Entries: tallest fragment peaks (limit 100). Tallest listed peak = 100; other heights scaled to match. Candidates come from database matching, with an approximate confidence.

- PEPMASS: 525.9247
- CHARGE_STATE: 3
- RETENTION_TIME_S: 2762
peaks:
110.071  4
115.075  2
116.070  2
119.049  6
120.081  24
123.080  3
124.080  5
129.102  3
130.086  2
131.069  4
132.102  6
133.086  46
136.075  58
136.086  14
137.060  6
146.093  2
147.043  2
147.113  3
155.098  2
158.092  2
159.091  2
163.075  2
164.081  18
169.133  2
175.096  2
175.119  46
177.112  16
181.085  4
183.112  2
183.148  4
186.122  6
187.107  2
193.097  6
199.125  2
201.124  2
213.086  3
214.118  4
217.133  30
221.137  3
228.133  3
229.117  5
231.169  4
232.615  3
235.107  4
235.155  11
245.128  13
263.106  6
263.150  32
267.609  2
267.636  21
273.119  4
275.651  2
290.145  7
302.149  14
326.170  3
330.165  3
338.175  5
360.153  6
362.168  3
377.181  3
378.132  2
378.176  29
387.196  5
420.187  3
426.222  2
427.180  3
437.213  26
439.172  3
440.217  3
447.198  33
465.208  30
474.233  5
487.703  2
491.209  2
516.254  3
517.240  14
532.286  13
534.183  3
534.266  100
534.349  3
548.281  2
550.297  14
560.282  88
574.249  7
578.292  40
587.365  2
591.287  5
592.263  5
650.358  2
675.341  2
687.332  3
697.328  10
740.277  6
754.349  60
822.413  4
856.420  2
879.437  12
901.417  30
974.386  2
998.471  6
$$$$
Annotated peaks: 175.12 y1; 290.15 y2; 437.21 y3; 534.27 y4; 267.64 y4 2+; 697.33 y5; 754.35 y6; 901.42 y7; 998.47 y8; 164.08 b1; 263.15 b2; 378.18 b3; 465.21 b4; 578.29 b5; 675.34 b6; 338.18 b6 2+; 822.41 b7; 879.44 b8; 440.22 b8 2+; 158.09 y1-NH3; 273.12 y2-NH3; 420.19 y3-NH3; 516.25 y4-H2O; 517.24 y4-NH3; 591.29 y10-NH3 2+; 447.20 b4-H2O; 560.28 b5-H2O; 136.09 a1; 235.16 a2; 550.30 a5; 183.11 internal-SL-H2O; 201.12 internal-SL; 217.13 internal-PF-CO; 245.13 internal-PF; 302.15 internal-PFG; 360.15 internal-PFD; 110.07 immonium H; 120.08 immonium F; 136.08 immonium Y
First choice: [Delta:H(2)C(2)]-HVDSLPFGYPFDR (very likely, 85%)
Calculated monoisotopic mass: 1574.7518 Da
Precursor mass error: +0.3 ppm
Intensity explained: 75%
Protein match: Larval serum protein 1 alpha chain (Lsp1alpha, P11995)
Location: 749-761
Species: Drosophila melanogaster
Observed mass: 1574.752 Da
Order taken from the database: none

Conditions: Species sampled: Drosophila melanogaster. Digestion: trypsin. The fragmentation method was HCD, and the measurements were made on Q Exactive.